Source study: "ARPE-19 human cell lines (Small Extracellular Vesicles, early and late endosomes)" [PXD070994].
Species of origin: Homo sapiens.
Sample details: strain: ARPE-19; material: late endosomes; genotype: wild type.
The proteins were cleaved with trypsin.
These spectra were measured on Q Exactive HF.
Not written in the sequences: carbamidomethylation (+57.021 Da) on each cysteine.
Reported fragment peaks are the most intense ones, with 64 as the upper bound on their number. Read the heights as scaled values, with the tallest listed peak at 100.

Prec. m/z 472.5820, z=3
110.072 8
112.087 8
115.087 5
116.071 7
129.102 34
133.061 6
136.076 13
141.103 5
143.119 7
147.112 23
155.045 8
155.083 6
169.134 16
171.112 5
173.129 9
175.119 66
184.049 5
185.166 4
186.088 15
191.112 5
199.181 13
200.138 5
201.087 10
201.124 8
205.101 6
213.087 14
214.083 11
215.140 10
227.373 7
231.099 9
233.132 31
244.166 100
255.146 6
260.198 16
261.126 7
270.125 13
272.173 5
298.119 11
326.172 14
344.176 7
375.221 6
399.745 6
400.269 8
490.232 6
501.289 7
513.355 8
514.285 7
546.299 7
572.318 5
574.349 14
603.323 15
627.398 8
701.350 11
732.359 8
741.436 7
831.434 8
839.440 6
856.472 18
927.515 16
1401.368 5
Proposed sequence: M(ox)IEAVDNNLRPK (confident, 99%)
Calculated monoisotopic mass: 1414.7238 Da
Precursor mass error: +0.2 ppm
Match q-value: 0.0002
Protein: Anoctamin-6 (ANO6, Q4KMQ2)
Protein positions: 897-908
Protein's organism: Homo sapiens
Observed mass: 1414.724 Da
Peak identities:
y1+: 147.11
y2+: 244.17
y3+: 400.27
y4+: 513.36
y5+: 627.40
y6+: 741.44
y7+: 856.47
b2+: 261.13
y1-H2O+: 129.10
y7-NH3+: 839.44
b3-CH4SO+: 326.17
a2+: 233.13
immonium R-NH3: 112.09